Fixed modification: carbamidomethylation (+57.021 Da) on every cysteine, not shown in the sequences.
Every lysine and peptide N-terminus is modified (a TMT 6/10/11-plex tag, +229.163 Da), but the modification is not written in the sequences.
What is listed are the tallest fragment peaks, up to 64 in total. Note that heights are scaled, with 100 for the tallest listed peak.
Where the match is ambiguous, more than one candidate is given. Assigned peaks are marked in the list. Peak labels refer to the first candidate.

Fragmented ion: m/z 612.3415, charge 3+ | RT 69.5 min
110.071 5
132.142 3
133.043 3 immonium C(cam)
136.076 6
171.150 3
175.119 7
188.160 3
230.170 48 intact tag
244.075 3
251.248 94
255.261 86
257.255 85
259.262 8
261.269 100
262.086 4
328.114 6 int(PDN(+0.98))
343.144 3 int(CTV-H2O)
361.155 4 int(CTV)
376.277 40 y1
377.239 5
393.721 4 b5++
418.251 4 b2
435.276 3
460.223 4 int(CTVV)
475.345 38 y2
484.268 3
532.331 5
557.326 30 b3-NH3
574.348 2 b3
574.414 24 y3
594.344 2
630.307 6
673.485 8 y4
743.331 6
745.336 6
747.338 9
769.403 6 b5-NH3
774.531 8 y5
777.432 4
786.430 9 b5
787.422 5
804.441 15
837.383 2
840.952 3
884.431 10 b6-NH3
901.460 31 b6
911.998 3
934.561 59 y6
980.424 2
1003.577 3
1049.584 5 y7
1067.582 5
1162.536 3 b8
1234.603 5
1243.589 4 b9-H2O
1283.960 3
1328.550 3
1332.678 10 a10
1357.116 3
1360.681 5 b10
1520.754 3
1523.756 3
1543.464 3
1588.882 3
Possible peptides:
1. STRPDN(+0.98)CTVVVK (confidence 99%)
Mods: deamidation on N6 | Formula: C72[13C]8H137N19[15N]2O25S | Mass error: +0.1 ppm | Bond coverage: 9 of 11 | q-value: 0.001 | Species: Mytilus galloprovincialis | Neutral mass: 1834.003 Da

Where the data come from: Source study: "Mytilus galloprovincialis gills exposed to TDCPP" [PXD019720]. Organism: Mytilus galloprovincialis. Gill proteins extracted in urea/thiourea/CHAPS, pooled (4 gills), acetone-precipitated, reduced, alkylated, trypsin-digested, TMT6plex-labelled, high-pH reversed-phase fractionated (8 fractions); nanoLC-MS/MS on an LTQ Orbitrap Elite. Sample details: run type: fraction series; material: gills; mixed conditions: control, solvent control (acetone) and TDCPP 10 µg/L at 7 and 28 days; extract: high pH reversed-phase peptide fraction; fraction: fraction 4. The enzyme used for digestion was trypsin. The mass spectrometer was LTQ Orbitrap Elite.